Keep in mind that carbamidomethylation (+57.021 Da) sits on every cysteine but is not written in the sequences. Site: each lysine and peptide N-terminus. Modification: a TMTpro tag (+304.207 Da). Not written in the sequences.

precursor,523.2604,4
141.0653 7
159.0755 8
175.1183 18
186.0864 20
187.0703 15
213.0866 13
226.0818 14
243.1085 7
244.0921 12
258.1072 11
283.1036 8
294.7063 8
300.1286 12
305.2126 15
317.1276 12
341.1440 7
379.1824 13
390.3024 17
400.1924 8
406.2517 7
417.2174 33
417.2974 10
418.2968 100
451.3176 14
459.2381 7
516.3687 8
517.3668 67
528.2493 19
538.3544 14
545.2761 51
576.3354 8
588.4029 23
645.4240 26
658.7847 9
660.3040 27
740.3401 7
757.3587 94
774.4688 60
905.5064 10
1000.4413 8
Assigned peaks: 175.12: y1, 417.22: y4, 545.28: y5, 660.30: y6, 757.36: y7, 379.18: y7^2+, 1000.44: y9, 658.78: y12^2+, 418.30: b1, 517.37: b2, 588.40: b3, 645.42: b4, 774.47: b5, 905.51: b6, 400.19: y4-NH3, 528.25: y5-NH3, 390.30: a1, 159.08: int(GE-CO), 186.09: int(GQ), 187.07: int(GE), 213.09: int(PD), 226.08: int(NE-H2O), 243.11: int(QN), 244.09: int(NE), 258.11: int(AGE), 300.13: int(GQN), 317.13: int(MGQ), 341.14: int(NEP), 305.21: whole tag
Assignment: LVAGEMGQNEPDQGGQR, probability 99%
Precursor mass error: -2.8 ppm; Bonds covered: 12 of 16; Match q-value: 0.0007; Protein's organism: Homo sapiens

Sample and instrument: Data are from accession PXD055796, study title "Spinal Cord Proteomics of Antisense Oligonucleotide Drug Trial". Taxonomy: Homo sapiens. Experimental condition: run type: fraction series; material: spinal cord tissue; extract: high-pH reversed-phase peptide fraction; fraction: 54. Proteins were subjected to digestion with trypsin. Instrument = Orbitrap Astral; fragmentation = HCD.